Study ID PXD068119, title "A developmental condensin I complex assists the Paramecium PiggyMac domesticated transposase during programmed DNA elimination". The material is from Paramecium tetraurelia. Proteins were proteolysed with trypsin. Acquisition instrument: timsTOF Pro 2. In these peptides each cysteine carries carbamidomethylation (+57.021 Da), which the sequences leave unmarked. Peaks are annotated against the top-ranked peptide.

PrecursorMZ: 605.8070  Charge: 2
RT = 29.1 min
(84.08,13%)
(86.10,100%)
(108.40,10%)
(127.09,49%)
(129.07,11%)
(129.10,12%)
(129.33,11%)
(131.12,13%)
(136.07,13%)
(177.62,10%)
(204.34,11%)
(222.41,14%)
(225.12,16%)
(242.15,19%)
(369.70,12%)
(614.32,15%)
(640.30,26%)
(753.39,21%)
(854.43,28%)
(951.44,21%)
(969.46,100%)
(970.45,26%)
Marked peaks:
* 640.30 = y5
* 753.39 = y6
* 854.43 = y7
* 969.46 = y8
* 242.15 = b2
* 951.44 = y8-H2O
* 225.12 = b2-NH3
* 86.10 = immonium L/I
* 136.07 = immonium Y
Plausible peptides:
- IQDTITSYNR (confidence 90%)
Modifications: none | Precursor mass error: +0.4 ppm | Bond coverage: 4 of 9